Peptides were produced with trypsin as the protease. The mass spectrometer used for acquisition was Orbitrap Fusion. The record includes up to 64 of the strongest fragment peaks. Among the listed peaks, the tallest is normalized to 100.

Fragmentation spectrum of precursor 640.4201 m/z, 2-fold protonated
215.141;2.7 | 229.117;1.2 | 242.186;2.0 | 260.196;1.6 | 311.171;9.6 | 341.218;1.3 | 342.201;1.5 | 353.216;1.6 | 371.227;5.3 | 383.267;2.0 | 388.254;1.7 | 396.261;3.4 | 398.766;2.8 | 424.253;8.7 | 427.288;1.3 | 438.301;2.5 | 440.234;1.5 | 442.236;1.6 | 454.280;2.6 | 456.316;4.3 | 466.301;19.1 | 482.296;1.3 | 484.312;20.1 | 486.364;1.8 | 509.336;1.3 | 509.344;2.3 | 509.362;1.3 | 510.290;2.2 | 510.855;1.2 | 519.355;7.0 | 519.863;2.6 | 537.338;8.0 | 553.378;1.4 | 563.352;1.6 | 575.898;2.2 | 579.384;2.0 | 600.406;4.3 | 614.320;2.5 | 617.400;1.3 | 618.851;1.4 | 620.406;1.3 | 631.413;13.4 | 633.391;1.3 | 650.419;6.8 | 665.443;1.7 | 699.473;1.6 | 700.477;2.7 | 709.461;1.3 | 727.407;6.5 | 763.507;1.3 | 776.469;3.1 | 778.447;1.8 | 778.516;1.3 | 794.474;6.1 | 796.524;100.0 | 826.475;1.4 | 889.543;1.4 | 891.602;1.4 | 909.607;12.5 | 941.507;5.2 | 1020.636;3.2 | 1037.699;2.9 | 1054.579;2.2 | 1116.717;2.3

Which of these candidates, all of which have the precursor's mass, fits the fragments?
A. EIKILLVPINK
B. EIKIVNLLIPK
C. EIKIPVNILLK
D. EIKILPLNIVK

C.

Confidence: almost certain, 99%
Fragment matches: {"y7": 796.524, "b4": 484.312, "b4-H2O": 466.301, "p-H2O²⁺": 631.413, "y8": 909.607, "int(PVN)": 311.171, "int(IPVN)": 424.253, "int(PVNIL)": 537.338, "y9²⁺": 519.355, "int(PVNILL)": 650.419, "b7": 794.474, "b3": 371.227, "y5": 600.406, "a4": 456.316, "b9": 1020.636, "b7-H2O": 776.469, "y9": 1037.699, "y7²⁺": 398.766, "a2": 215.141, "b8²⁺": 454.280, "y10²⁺": 575.898, "y2-H2O": 242.186, "y4": 486.364, "b5-H2O": 563.352, "b3-H2O": 353.216, "y6": 699.473, "y2": 260.196, "b8-H2O": 889.543, "int(NIL)": 341.218}